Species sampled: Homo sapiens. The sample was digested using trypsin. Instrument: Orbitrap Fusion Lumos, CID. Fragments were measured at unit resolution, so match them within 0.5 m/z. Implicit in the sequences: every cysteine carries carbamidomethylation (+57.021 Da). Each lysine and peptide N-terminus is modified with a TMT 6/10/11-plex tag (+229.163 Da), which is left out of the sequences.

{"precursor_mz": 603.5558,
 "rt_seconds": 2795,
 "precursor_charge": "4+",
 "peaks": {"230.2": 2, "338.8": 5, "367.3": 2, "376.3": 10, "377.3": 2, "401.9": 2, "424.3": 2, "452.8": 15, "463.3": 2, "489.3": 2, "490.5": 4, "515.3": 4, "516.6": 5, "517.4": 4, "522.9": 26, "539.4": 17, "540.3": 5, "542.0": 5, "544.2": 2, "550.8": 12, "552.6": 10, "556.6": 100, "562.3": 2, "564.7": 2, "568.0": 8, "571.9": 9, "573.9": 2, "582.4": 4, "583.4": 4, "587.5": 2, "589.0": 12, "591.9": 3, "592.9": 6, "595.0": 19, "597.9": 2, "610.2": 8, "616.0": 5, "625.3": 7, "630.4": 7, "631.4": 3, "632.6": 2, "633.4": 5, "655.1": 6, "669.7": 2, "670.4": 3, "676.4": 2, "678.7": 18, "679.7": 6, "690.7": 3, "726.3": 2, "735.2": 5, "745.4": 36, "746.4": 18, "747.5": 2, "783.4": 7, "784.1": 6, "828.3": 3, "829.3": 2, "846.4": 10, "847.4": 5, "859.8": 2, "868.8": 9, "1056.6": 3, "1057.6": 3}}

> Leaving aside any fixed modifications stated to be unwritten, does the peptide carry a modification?
The answer is no.

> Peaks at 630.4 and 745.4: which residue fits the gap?
The gap amounts to 115.0; the matching residue is aspartate (D) at residue mass 115.0.

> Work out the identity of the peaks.
y1 = 376.3 | y2 = 539.4 | y3 = 676.4 | y3^2 = 338.8 | y8^2 = 552.6 | y10^2 = 678.7 | y10^3 = 452.8 | y12^3 = 522.9 | y13^3 = 556.6 | y14^3 = 595.0 | b3 = 515.3 | b4 = 630.4 | b5 = 745.4 | b6 = 846.4 | b8 = 1056.6 | b10^2 = 655.1 | b15^2 = 868.8 | y1 isotope = 377.3 | y2 isotope = 540.3 | b4 isotope = 631.4 | b5 isotope = 746.4

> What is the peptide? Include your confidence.
GLDDDTPLHDAANNGHYK - 99%

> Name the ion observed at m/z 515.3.
At m/z 515.3 the ion is b3, which denotes the first 3 residues (GLD), charge 1+.